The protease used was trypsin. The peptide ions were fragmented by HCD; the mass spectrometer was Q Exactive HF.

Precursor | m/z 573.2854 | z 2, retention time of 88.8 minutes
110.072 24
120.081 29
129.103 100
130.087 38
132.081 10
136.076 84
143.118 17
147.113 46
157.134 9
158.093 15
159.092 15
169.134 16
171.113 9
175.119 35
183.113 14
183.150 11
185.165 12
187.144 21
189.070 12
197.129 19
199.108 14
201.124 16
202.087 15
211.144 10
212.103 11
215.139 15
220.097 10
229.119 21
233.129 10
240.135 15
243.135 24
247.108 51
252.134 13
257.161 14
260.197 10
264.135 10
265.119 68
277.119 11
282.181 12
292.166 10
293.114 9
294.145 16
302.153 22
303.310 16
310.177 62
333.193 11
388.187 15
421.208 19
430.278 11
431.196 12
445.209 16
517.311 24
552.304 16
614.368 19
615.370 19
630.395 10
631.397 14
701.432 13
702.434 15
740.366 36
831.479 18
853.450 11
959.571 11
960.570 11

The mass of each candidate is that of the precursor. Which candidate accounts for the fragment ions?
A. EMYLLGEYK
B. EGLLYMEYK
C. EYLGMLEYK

C fits best.

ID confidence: secure
Matched peaks: [(147.113, "y1"), (310.177, "y2"), (552.304, "y4"), (740.366, "y6"), (853.450, "y7"), (293.114, "b2"), (129.103, "y1-H2O"), (130.087, "y1-NH3"), (292.166, "y2-H2O"), (421.208, "y3-H2O"), (388.187, "b3-H2O"), (445.209, "b4-H2O"), (265.119, "a2"), (302.153, "internal LGM"), (431.196, "internal GMLE"), (136.076, "imm(Y)")]
Further peaks fit a co-eluting peptide: LDTLNAEKEALSGVVR [z=3] - y1 175.119, b2 229.119, y4 430.278, y5 517.311, y6 630.395, y7 701.432